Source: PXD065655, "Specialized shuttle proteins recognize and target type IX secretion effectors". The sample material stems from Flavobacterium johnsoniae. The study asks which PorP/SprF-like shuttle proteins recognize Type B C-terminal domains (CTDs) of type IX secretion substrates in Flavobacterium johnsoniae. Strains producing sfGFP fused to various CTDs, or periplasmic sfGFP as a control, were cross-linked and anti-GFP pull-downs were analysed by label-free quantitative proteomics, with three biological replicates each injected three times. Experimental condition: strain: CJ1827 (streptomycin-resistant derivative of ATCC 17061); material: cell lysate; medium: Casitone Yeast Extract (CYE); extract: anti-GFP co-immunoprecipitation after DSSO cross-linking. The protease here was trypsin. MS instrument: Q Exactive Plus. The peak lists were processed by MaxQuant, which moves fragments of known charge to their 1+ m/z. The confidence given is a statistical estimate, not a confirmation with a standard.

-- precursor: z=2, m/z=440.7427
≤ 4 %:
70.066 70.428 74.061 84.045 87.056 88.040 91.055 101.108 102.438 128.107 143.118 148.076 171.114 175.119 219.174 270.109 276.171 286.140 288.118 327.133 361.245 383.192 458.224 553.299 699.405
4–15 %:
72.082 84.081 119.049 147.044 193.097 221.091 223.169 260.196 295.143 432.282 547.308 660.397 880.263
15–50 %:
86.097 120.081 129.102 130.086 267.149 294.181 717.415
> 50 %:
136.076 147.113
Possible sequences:
#1 YGIDATIK (prob. 99%)
Elemental formula: C40H65N9O13
Mass error: +0.8 ppm
Backbone bonds with an ion: 7 of 7
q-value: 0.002
Measured neutral mass: 879.471 Da
Termini: one end was not made by the enzyme
Matched peaks:
mz,ion
74.061,T immonium
84.081,K-NH3 immonium
86.097,L/I immonium
88.040,D immonium
101.108,K immonium
129.102,y1-H2O
130.086,y1-NH3
136.076,Y immonium
143.118,internal-GI-CO
147.113,y1
171.114,internal-GI
193.097,a2
221.091,b2
260.196,y2
270.109,internal-DAT-H2O
286.140,internal-GID
288.118,internal-DAT
361.245,y3
432.282,y4
547.308,y5
660.397,y6
699.405,y7-H2O
717.415,y7